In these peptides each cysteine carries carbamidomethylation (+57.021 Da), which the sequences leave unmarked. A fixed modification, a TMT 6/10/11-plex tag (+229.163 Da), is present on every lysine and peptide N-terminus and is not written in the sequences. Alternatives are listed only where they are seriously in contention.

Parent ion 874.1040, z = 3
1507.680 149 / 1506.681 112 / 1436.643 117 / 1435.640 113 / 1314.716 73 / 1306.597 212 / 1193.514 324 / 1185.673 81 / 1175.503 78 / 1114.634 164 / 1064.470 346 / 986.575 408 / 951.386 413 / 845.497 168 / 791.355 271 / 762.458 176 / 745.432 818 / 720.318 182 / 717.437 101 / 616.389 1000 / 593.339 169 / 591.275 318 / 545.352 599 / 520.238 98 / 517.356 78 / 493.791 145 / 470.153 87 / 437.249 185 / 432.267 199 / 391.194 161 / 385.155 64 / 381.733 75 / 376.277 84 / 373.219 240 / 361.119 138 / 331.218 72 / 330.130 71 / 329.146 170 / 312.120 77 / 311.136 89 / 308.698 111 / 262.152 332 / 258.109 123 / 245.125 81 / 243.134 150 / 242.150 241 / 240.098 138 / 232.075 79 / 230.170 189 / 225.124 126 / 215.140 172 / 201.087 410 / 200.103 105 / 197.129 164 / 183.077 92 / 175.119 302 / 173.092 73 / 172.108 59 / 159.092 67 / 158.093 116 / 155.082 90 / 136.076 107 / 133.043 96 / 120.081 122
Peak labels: y1 175.119, y2 262.152, y3 391.194, y4 520.238, y5 591.275, y6 720.318, y7 791.355, y8 951.386, y9 1064.470, y10 1193.514, y11 1306.597, y12 1435.640, y13 1506.681, b1 331.218, b2 432.267, b3 545.352, b4 616.389, b5 745.432, b7 986.575, b8 1114.634, b9 1185.673, b10 1314.716, y1-17 158.093, y2-17 245.125, y10-18 1175.503, a3 517.356, a5 717.437, int(QA-28) 172.108, int(AE-28) 173.092, int(AE-18) 183.077, int(TL-18) 197.129, int(QA) 200.103, int(AE) 201.087, int(TL) 215.140, int(EI-18) 225.124, int(CA) 232.075, int(EQ-18) 240.098, int(QL) 242.150, int(EI) 243.134, int(EQ) 258.109, int(AEQ-18) 311.136, int(EAE-18) 312.120, int(AEQ) 329.146, int(EAE) 330.130, int(CAE) 361.119, imm C(cam) 133.043, cleaved tag 230.170, y12+i 1436.643, y13+i 1507.680
Possible sequences:
1. TTLAEQLQAEIELCAEAEESR, near certain, 99%
Modified residues: only the fixed ones | Formula: C106[13C]4H183N28[15N]O42S | Calculated monoisotopic mass: 2619.2901 Da | Backbone bonds with an ion: 19 of 20 | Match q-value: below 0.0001 | Residues the ladder does not order: Q6-L7

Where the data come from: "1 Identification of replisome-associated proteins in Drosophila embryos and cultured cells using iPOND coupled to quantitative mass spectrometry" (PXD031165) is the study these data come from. Source organism: Drosophila melanogaster. Digestion protease: trypsin. Tandem mass spectra were obtained by HCD.